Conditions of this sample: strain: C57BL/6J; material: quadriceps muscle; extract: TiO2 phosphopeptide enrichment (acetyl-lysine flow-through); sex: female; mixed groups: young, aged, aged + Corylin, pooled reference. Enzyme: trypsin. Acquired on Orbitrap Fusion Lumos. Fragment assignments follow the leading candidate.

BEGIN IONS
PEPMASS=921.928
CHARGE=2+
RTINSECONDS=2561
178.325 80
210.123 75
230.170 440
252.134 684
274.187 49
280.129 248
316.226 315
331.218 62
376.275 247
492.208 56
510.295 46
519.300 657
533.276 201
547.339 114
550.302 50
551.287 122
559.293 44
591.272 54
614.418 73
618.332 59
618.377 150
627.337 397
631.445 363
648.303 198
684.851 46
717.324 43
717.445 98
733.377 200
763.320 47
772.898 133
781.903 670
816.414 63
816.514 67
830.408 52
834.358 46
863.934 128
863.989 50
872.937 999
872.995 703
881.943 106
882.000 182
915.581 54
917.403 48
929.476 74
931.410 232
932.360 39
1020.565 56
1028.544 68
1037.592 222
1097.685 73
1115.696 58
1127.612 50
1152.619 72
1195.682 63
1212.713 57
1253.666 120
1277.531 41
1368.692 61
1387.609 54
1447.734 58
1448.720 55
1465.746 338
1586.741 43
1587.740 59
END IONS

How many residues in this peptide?
It contains 14 residues.

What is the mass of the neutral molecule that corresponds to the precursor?
It is 1841.841 Da, since (m/z − 1.00728) × 2 gives that value.

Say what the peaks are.
y1 at 376.28; y3 at 631.45; y7 at 1037.59; y7^2 at 519.30; y8 at 1152.62; y9 at 1253.67; y9^2 at 627.34; y10 at 1368.69; y10^2 at 684.85; y11 at 1465.75; y11^2 at 733.38; y12^2 at 781.90; y3-NH3 at 614.42; y7-NH3 at 1020.57; y7-H2O^2 at 510.30; y9-H2O^2 at 618.33; y11-H2O at 1447.73; y11-NH3 at 1448.72; y12-H2O^2 at 772.90; y13-H3PO4^2 at 816.41; b3-H3PO4 at 280.13; b5-H3PO4 at 492.21; prec-H3PO4^2 at 872.94; cleaved tag at 230.17

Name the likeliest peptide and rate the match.
[Acetyl]-AS[Phospho]PPDTDGFSDVRK[TMT6plex], very strong

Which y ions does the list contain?
y1, y3, y7, y8, y9, y10, y11 and y12.